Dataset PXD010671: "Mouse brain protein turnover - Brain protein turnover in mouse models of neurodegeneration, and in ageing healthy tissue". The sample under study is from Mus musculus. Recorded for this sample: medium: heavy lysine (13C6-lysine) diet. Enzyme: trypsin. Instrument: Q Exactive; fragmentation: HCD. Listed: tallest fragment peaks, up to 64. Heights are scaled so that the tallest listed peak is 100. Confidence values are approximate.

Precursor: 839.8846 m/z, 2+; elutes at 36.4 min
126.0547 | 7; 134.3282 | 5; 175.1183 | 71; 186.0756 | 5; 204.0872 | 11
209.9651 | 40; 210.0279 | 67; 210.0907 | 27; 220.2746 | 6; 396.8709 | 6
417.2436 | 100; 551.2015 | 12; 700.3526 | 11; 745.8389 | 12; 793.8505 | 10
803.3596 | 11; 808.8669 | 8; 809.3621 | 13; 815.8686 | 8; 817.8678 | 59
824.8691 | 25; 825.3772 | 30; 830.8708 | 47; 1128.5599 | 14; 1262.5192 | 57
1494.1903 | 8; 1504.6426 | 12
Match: TSPNEGLSGNPADLER with a sodium ion in place of a proton (+21.982 Da) (unlocalised)
Estimated probability: 40%
Measured neutral mass: 1677.755 Da
Assigned peaks: 175.1183 is y1; 417.2436 is y3; 551.2015 is b5; 700.3526 is y6; 745.8389 is y14 2+; 830.8708 is precursor-H2O 2+; 1128.5599 is y11; 1262.5192 is b13; 1504.6426 is b15